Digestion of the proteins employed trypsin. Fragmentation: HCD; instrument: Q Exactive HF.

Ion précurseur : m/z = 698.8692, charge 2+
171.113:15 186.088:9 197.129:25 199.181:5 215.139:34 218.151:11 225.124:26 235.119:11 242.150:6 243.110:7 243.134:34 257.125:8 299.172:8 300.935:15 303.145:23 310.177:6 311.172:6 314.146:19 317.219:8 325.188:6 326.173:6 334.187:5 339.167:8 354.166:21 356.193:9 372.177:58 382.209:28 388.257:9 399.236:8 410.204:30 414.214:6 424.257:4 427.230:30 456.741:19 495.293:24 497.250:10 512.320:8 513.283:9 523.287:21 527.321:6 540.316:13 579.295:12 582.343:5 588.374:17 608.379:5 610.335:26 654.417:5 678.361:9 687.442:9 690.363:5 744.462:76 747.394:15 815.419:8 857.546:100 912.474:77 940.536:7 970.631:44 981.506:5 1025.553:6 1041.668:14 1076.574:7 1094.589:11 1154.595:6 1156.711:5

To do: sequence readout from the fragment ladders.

With a charge of 2+, the precursor at m/z 698.8692 amounts to 1395.724 Da as a neutral molecule.

y series, read from the C-terminus, beginning at water plus a proton (19.018):
y2 303.145: +284.127 = a gap that fits F + H (order open)
y4 579.295: +276.150 = a gap that fits L/I + Y (order open)
y5 678.361: +99.066 = V
y6 815.419: +137.058 = H
y7 912.474: +97.055 = P
y8 1025.553: +113.079 = L/I
y9 1154.595: +129.042 = E
From the final y ion to the full peptide (MH+): 242.14 = a gap that fits E + L/I, or K + N (order open)

b ions, from the N-terminus, starting at a proton (1.007):
b2 243.134: +242.127 = a gap that fits E + L/I, or K + N (order open)
b3 372.177: +129.043 = E
b 981.506: +609.329 = a gap, not read here
b 1094.589: +113.083 = L/I
Between the last b ion and the whole peptide (MH+ - H2O): 284.13 = a gap that fits F + H (order open)

Given the precursor mass, the b ion at 981.506 and the y ion at 579.295 break bonds that are 163.06 apart: Y

Sequence with mass gaps: (242.127 Da)ELPHVYL(284.127 Da). I and L are not distinguished.

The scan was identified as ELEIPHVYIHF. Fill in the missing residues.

EL accounts for the 242.127 gap (calc. 242.127).
HF accounts for the 284.127 gap (calc. 284.127).
Whole peptide: calculated 1395.719 Da, measured 1395.724.

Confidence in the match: 99%
Fragment ions: 215.14: a2; 225.12: b2-H2O; 243.13: b2; 303.15: y2; 334.19: int. PHV; 354.17: b3-H2O; 372.18: b3; 414.21: int. YIH; 456.74: y7^2; 497.25: int. PHVY; 513.28: y8^2; 579.30: y4; 610.34: int. PHVYI; 678.36: y5; 747.39: int. PHVYIH; 815.42: y6; 912.47: y7; 981.51: b8; 1025.55: y8; 1076.57: b9-H2O; 1094.59: b9; 1154.60: y9